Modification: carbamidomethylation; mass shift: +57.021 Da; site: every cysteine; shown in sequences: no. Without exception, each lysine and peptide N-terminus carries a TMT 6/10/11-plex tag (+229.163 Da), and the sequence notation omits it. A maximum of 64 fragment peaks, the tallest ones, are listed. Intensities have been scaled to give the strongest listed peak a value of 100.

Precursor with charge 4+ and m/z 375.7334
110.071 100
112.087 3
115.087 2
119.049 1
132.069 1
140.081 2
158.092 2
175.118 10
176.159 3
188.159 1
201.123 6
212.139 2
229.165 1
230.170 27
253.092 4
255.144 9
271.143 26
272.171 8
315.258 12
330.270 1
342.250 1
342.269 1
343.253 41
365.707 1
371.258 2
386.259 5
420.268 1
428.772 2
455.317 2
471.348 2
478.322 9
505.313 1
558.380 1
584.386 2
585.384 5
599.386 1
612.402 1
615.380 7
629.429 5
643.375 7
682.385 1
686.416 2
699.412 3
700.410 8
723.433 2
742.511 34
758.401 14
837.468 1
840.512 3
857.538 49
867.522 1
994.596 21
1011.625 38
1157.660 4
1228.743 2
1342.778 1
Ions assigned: imm(H) 110.07, y5 857.54, b1 343.25, y4 742.51, intact tag 230.17, y6 994.60, b4 758.40, a1 315.26, y1 175.12, y2-NH3 255.14, a2 478.32, y2 272.17, a3 615.38, b3 643.38, y3 629.43, y7 1157.66, int(HD) 253.09, imm(R-NH3) 112.09, y5-NH3 840.51, int(KP) 455.32, y1-NH3 158.09, int(HDIK) 723.43, int(IK) 471.35, b6 1228.74, y5-H2O^2 420.27, y3-NH3 612.40
Peptide matches:
1) LYHDIKPR (prob. 99%)
Modified residues: only the fixed ones
Molecular formula: C64[13C]8H116N16[15N]2O16
Calculated monoisotopic mass: 1498.9026 Da
Mass error: +1.3 ppm
Bond coverage: 7 of 7
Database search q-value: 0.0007
From protein: Uncharacterized protein (NEMVEDRAFT_v1g221287, A7T2A4)
Residues: 160-167
Neutral mass: 1498.904 Da

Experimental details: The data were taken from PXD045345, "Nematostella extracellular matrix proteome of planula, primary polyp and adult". Sample species: Nematostella vectensis. For digestion, trypsin was used. Acquisition instrument: Q Exactive.